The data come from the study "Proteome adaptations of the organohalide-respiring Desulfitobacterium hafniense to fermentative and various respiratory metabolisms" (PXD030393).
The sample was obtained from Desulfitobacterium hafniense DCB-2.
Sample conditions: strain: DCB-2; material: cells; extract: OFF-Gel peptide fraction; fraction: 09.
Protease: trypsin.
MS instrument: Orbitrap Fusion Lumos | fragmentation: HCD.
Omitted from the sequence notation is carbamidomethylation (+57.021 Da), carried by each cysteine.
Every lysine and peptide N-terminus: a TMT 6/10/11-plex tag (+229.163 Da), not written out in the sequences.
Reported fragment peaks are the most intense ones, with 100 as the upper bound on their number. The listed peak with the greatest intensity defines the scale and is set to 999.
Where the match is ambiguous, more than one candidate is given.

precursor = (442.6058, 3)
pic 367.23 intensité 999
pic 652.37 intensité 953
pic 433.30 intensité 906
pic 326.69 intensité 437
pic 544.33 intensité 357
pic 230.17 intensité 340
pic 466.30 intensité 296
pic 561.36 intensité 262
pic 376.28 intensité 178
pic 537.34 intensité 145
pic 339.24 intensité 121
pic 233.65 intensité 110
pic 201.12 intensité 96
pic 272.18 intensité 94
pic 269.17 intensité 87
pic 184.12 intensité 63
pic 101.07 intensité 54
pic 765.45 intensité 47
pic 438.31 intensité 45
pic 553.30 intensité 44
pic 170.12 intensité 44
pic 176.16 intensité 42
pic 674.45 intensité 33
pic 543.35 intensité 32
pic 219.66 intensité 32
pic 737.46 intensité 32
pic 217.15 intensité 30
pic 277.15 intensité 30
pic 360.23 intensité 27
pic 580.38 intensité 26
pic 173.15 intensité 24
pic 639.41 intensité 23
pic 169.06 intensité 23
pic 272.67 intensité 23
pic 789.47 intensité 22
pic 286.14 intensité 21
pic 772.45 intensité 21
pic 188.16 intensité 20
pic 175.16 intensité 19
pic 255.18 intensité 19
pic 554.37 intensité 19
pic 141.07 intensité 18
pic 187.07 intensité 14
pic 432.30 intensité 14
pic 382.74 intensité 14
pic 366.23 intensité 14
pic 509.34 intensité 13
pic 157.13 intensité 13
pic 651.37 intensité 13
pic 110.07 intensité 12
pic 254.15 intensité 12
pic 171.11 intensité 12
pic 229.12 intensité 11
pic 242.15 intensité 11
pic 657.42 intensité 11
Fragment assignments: y1 (376.28); y5 (789.47); b1 (367.23); b1++ (184.12); b3 (537.34); b3++ (269.17); y4-H2O (657.42); y5-NH3 (772.45); a1 (339.24); a3 (509.34); H immonium (110.07); cleaved tag (230.17)
Putative IDs:
  HLGNEVAK [80%]